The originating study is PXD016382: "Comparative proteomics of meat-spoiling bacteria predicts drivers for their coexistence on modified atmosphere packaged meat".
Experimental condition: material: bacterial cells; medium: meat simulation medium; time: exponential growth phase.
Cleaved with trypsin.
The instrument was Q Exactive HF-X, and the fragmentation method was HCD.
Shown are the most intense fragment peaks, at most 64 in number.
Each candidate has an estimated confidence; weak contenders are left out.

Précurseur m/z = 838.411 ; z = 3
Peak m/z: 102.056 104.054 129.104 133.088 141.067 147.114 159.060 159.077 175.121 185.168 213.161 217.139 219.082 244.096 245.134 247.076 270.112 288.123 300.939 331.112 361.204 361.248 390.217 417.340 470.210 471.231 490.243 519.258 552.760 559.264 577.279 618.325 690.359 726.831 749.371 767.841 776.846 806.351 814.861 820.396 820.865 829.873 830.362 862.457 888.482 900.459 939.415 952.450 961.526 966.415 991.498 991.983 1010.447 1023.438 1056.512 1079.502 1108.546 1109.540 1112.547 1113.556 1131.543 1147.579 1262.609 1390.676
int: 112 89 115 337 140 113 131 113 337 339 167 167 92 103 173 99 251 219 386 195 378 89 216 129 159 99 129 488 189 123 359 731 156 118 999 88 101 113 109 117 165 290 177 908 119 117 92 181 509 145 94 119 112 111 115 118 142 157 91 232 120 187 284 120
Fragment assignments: 175.121 = y1+ | 390.217 = y3+ | 519.258 = y4+ | 618.325 = y5+ | 749.371 = y6+ | 862.457 = y7+ | 961.526 = y8+ | 1147.579 = y10+ | 1262.609 = y11+ | 1390.676 = y12+ | 1113.556 = y20++ | 159.077 = b2+ | 288.123 = b3+ | 939.415 = b9+ | 1010.447 = b10+ | 141.067 = b2-H2O+ | 270.112 = b3-H2O+ | 185.168 = int. VL-CO | 213.161 = int. VL | 217.139 = int. LM-CO | 244.096 = int. QD | 245.134 = int. LM | 102.056 = Imm-E | 104.054 = Imm-M
Candidate sequences:
1) GTELESAINALQDGEVLMVENTR with an aluminium ion in place of three protons (+23.958 Da); the site is not settled (confidence 90%)
Source protein: Phosphoglycerate kinase (pgk, A0A9Q3SV66); Protein's organism: Leuconostoc gasicomitatum; Neutral mass: 2512.211 Da